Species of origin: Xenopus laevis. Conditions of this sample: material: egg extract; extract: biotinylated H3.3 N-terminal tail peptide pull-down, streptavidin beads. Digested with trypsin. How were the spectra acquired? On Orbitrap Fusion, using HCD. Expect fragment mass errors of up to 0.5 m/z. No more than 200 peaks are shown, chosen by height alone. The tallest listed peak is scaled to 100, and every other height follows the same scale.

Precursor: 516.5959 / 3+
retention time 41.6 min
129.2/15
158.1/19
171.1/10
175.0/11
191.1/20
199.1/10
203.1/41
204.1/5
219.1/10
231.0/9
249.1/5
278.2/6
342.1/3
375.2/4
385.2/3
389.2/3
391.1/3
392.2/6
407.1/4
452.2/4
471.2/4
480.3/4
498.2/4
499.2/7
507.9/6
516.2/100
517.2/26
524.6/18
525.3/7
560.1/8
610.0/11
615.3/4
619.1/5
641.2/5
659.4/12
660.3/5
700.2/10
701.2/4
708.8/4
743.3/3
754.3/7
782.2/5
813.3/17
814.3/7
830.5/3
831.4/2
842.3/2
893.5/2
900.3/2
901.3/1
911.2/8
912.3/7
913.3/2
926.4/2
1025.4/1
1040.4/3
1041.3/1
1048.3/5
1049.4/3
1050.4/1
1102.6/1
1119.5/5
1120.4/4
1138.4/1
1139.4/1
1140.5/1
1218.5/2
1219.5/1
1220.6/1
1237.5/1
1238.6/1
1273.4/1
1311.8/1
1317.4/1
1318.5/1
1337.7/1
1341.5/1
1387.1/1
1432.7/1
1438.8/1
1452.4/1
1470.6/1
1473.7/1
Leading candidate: MVVVAHENYLNMK
Estimated confidence: firm
Precursor mass error: +1.5 ppm
Share of listed intensity explained: 33%
Bond coverage: 9 of 12
From protein: TRPM8 channel-associated factor homolog (LOC108711268, A0A1L8GZZ1)
Protein positions: 58-70
Species: Xenopus laevis
Residues the ladder does not order: N8-L10, M12-K13
Peak annotations:
203.1	a2+
524.6	y8++
129.2	y1-H2O+
659.4	y11++
610.0	y10++
700.2	y12-H2O++ or y12-NH3++
231.0	b2+
911.2	y7+
560.1	y9++
278.2	y2+
392.2	y3+
1119.5	y9+
782.2	y6+
1048.3	y8+
708.8	y12++
1120.4	y9+ M+1
407.1	y10+++
1049.4	y8+ M+1
893.5	y7-H2O+
1218.5	y10+
1219.5	y10+ M+1
1025.4	b9-H2O+
1138.4	b10-H2O+